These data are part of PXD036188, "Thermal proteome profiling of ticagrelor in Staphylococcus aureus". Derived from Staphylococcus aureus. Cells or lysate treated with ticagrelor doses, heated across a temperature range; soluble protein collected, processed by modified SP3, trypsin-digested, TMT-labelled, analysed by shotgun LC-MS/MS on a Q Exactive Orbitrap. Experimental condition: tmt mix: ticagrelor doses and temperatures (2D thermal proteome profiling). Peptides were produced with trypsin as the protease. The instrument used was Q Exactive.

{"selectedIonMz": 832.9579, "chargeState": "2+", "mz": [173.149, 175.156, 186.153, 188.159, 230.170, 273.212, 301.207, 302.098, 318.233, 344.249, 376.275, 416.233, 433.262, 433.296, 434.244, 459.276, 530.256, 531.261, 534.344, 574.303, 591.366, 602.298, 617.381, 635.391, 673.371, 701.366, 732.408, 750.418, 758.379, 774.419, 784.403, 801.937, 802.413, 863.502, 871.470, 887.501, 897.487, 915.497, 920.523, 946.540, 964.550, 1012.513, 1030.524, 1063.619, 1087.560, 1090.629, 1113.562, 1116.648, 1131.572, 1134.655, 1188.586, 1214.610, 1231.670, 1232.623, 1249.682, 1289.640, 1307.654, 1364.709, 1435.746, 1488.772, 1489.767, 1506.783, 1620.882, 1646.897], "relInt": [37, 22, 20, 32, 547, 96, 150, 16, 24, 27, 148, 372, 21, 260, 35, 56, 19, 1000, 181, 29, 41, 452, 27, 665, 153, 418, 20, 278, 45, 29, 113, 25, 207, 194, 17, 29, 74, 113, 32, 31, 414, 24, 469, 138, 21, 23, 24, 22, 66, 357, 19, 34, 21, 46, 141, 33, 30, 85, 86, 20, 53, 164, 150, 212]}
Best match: (tmt)-ADDAVTLDTTGK(tmt)
Match probability: 99%
PTMs: a TMT 6/10/11-plex tag on the N-terminus and a TMT 6/10/11-plex tag on K12
Precursor mass error: -1.3 ppm
Cleavages seen: 11 of 11
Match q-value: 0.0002
Protein: Cytidylate kinase (cmk, P63805)
Species: Staphylococcus aureus
Precursor neutral mass: 1663.901 Da
Residues whose order the peaks leave open: none
Fragment annotation:
376.275 → y1
433.296 → y2
534.344 → y3
635.391 → y4
750.418 → y5
863.502 → y6
964.550 → y7
1063.619 → y8
1134.655 → y9
1249.682 → y10
1364.709 → y11
301.207 → b1
416.233 → b2
531.261 → b3
602.298 → b4
701.366 → b5
802.413 → b6
915.497 → b7
1030.524 → b8
1131.572 → b9
1232.623 → b10
1289.640 → b11
617.381 → y4-H2O
732.408 → y5-H2O
946.540 → y7-H2O
1116.648 → y9-H2O
1231.670 → y10-H2O
784.403 → b6-H2O
897.487 → b7-H2O
1012.513 → b8-H2O
1113.562 → b9-H2O
1214.610 → b10-H2O
273.212 → a1
574.303 → a4
673.371 → a5
774.419 → a6
887.501 → a7
302.098 → int(DDA)
230.170 → tag ion